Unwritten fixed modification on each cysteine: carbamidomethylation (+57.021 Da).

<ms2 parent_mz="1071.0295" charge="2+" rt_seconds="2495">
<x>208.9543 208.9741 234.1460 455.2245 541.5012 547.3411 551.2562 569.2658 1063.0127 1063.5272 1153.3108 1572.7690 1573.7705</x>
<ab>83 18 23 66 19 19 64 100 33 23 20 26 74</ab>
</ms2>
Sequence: GPDGKNPFNSASTTGYSLISK
How sure: 0.60
Next best: none
Precursor neutral mass: 2140.044 Da
Annotated peaks: 234.1460 = y2, 455.2245 = b5, 547.3411 = y5, 551.2562 = b6-H2O, 569.2658 = b6, 1572.7690 = y15

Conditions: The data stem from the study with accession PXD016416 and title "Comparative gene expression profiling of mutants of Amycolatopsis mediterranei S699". The sample was obtained from Amycolatopsis mediterranei S699. Conditions of this sample: material: cells. Peptides were generated by digestion with trypsin. The mass spectrometer was Q Exactive.